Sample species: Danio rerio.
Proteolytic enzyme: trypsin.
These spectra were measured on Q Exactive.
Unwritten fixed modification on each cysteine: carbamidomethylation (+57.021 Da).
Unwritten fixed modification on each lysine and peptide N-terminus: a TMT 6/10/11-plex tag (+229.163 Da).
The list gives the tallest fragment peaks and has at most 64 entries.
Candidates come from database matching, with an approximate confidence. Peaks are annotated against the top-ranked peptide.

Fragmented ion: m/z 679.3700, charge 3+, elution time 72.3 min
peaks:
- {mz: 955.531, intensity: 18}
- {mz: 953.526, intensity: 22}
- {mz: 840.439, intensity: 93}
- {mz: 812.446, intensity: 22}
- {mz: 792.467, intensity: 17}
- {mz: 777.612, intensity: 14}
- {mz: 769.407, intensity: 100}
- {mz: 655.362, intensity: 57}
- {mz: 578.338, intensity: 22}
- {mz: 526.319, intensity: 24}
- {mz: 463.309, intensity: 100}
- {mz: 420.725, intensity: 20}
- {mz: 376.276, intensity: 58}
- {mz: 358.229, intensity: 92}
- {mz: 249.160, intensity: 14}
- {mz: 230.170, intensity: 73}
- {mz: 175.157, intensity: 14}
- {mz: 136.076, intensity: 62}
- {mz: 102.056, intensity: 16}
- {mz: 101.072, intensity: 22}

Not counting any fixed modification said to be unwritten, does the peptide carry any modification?
No.

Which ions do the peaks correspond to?
  376.276 y1 +K
  463.309 y2 +S
  578.338 y3 +D
  792.467 y5 +LT
  955.531 y6 +Y
  358.229 b1 +Q
  526.319 b3 +PA
  655.362 b4 +E
  769.407 b5 +N
  840.439 b6 +A
  953.526 b7 +L
  812.446 a6
  101.072 immonium Q
  102.056 immonium E
  136.076 immonium Y
  230.170 cleaved tag

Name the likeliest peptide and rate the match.
1) QPAENALQYLTDSK	99%

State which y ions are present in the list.
y1, y2, y3, y5 and y6.

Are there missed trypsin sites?
Missed sites: 0.

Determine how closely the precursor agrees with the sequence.
Since the calculated m/z is 679.3737, the error works out to -5.4 ppm.